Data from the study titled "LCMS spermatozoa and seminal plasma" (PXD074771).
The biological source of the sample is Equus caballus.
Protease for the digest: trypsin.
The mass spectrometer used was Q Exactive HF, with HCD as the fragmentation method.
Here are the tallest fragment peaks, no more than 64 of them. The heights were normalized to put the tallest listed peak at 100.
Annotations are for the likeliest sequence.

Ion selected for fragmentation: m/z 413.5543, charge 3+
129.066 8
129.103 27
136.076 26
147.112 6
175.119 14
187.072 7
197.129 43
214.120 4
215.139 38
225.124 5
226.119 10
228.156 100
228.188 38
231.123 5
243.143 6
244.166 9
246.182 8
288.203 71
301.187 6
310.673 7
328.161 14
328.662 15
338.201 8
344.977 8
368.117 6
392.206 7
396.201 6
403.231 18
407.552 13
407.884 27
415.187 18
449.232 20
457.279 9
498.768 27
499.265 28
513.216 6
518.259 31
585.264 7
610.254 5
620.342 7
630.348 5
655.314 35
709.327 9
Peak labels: y(1) +R at 175.119 | y(2) +L at 288.203 | y(3) +D at 403.231 | y(4) +N[+0.9840] at 518.259 | y(5) +H at 655.314 | y(5)^2 at 328.161 | y(6)^2 +K at 392.206 | y(7)^2 +N at 449.232 | y(8)^2 +V at 498.768 | b(2)-H2O at 225.124 | a(2) at 215.139 | parent-H2O^3 at 407.552 | parent-NH3^3 at 407.884 | int. VN at 214.120 | y(8)^2 iso1 at 499.265
ID: EIVNKHN[+0.9840]DLR
Match confidence: 0.99
PTMs: deamidation on N7
Formula: C52H87N17O18
Precursor error: -0.3 ppm
Share of listed intensity explained: 46%
Backbone bonds with an ion: 8 of 9
Neutral mass: 1237.641 Da
Residues whose order the peaks leave open: E1-I2